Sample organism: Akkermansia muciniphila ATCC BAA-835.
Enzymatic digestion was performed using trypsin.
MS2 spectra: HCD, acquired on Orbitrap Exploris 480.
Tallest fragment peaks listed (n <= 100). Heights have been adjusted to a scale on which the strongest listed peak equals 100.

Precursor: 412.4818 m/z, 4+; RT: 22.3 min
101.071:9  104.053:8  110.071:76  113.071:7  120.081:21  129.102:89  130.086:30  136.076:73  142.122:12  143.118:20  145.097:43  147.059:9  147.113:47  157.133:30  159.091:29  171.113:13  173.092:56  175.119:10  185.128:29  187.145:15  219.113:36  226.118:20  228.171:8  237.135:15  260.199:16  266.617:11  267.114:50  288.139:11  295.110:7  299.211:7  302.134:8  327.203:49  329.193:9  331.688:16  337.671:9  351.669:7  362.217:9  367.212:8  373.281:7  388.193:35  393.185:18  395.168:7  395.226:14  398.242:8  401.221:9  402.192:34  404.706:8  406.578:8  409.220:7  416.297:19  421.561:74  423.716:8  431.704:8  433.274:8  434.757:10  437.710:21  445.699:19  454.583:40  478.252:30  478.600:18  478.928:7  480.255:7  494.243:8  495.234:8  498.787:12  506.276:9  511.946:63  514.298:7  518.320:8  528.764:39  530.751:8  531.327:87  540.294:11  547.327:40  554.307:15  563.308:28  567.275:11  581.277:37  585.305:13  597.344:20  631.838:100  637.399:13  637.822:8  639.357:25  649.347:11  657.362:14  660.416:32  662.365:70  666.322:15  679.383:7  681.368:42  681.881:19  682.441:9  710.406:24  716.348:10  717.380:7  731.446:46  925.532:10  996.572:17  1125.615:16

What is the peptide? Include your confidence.
ITAVHEAGHAIC[Propionamide]LLK (strong)

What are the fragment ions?
imm(H) 110.07
y1-H2O 129.10
y1-NH3 130.09
y1 147.11
y3++ 187.15
y2 260.20
y3 373.28
internal HEAG 395.17
internal IC[Propionamide]L 401.22
internal TAVH 409.22
y11+++ 421.56
y7++ 434.76
y12+++ 454.58
y9++ 498.79
y14+++ 511.95
y4 547.33
y10-H2O++ 554.31
y10++ 563.31
y11++ 631.84
b12++ 637.82
y5 660.42
y12++ 681.37
y6 731.45
y8 925.53
y9 996.57
y10 1125.62

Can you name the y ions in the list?
y1, y2, y3, y4, y5, y6, y7, y8, y9, y10, y11, y12 and y14.

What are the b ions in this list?
b12.